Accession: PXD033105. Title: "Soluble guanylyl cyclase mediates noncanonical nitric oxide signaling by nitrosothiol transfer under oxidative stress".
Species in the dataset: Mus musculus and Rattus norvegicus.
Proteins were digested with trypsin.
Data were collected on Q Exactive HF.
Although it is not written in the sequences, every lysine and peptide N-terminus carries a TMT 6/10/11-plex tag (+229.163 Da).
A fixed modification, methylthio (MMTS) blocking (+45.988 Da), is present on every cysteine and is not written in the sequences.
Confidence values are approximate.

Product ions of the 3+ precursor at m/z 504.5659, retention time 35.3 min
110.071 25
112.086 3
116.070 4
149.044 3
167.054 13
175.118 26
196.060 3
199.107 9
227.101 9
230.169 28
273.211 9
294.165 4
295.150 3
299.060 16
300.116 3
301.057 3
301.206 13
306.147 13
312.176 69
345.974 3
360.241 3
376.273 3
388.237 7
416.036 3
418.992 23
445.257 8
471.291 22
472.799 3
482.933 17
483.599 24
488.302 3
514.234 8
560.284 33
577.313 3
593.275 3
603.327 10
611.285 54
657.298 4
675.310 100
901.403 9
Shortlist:
  ASGDDPEPSDHR [99%]
Formula: C58[13C]4H95N18[15N]O25 | Mass error: -6.1 ppm | Explained intensity: 74% | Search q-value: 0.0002 | Precursor neutral mass: 1510.676 Da | Order taken from the database: P6-E7, S9-D10
Ion assignments:
b5: 675.310
y2: 312.176
y5: 611.285
b4: 560.284
cleaved tag: 230.169
y1: 175.118
H immonium: 110.071
b1: 301.206
y5(2+): 306.147
internal-PE: 227.101
internal-PE-28: 199.107
b7: 901.403
a1: 273.211
y4: 514.234
b3: 445.257
b2: 388.237
y2-18: 294.165
b5-18: 657.298
R-17 immonium: 112.086
y2-17: 295.150
y5-18: 593.275
a2: 360.241
internal-PSD: 300.116